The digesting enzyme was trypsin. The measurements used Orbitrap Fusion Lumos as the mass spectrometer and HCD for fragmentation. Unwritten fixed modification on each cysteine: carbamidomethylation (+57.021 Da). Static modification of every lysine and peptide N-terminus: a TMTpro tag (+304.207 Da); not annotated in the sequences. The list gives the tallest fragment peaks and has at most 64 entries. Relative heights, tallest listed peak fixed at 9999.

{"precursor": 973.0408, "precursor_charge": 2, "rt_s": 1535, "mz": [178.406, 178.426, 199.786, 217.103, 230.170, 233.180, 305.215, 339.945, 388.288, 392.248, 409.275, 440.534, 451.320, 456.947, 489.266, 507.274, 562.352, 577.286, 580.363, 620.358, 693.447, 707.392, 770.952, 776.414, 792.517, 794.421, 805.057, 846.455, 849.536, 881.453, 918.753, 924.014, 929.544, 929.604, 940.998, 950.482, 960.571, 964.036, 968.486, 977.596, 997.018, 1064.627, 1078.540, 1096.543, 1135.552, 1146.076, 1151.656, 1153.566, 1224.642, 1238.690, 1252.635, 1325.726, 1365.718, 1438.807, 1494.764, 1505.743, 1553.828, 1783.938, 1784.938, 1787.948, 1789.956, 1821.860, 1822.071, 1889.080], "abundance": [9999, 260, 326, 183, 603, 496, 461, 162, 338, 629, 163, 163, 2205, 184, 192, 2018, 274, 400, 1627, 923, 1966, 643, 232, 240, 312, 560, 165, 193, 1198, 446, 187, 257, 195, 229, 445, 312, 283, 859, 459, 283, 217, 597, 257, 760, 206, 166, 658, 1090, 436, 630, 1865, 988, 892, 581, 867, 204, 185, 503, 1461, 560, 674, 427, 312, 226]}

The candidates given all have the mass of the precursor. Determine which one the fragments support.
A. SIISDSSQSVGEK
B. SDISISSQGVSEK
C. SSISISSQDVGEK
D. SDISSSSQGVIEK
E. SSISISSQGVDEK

Chosen: D (SDISSSSQGVIEK). For the b and y ions, the match counts are 6 for A, 12 for B, 6 for C, 24 for D and 6 for E.

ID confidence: 99%
Peak labels: 305.215 -> intact tag | 392.248 -> b1 | 451.320 -> y1 | 489.266 -> b2-H2O | 507.274 -> b2 | 562.352 -> y2-H2O | 580.363 -> y2 | 620.358 -> b3 | 693.447 -> y3 | 707.392 -> b4 | 776.414 -> b5-H2O | 792.517 -> y4 | 794.421 -> b5 | 849.536 -> y5 | 881.453 -> b6 | 950.482 -> b7-H2O | 960.571 -> y6-NH3 | 964.036 -> precursor-H2O 2+ | 968.486 -> b7 | 977.596 -> y6 | 1064.627 -> y7 | 1078.540 -> b8-H2O | 1096.543 -> b8 | 1135.552 -> b9-H2O | 1151.656 -> y8 | 1153.566 -> b9 | 1224.642 -> a10 | 1238.690 -> y9 | 1252.635 -> b10 | 1325.726 -> y10 | 1365.718 -> b11 | 1438.807 -> y11 | 1494.764 -> b12 | 1553.828 -> y12